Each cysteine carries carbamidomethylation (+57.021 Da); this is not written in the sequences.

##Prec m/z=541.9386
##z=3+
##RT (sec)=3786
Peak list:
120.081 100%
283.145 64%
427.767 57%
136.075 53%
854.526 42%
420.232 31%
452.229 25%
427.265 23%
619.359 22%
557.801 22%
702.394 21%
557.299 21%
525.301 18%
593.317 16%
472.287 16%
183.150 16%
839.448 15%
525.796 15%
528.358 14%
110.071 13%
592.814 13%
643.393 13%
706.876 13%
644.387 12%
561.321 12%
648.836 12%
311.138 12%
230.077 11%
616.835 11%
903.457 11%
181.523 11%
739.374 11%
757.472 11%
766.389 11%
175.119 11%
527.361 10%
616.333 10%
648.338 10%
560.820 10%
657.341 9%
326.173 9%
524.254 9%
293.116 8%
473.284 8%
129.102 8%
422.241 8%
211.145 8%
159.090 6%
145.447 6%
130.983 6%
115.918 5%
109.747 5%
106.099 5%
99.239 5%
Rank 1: FYEAPIHM[Oxidation]FPVTR [secure]
PTMs: oxidation on M8; Elemental formula: C77H110N18O19S; Monoisotopic mass: 1622.7915 Da; Precursor error: +1.5 ppm; Explained intensity: 63%; Precursor neutral mass: 1622.794 Da; Order taken from the database: F1-Y2, P5-I6, P10-T12
Marked peaks: 120.081 = imm(F) | 283.145 = a2 | 136.075 = imm(Y) | 420.232 = y7-CH4SO²⁺ | 452.229 = y7²⁺ | 619.359 = y5 | 557.801 = y9²⁺ isotope | 702.394 = y6-CH4SO | 557.299 = y9²⁺ | 525.301 = y9-CH4SO²⁺ | 593.317 = y10²⁺ isotope | 472.287 = y4 | 183.150 = PI-CO internal | 839.448 = y7-CH4SO | 110.071 = imm(H) | 592.814 = y10²⁺ | 561.321 = y10-CH4SO²⁺ isotope | 648.836 = y11-NH3²⁺ | 311.138 = b2 | 903.457 = y7 | 766.389 = y6 | 175.119 = y1 | 648.338 = y11-H2O²⁺ | 560.820 = y10-CH4SO²⁺ | 657.341 = y11²⁺ | 293.116 = YE internal | 211.145 = PI internal

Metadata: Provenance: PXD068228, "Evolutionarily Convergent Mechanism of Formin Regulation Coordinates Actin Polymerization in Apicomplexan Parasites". Source species: Toxoplasma gondii ME49. The proteins underwent trypsin digestion. Analysis was carried out on Orbitrap Eclipse.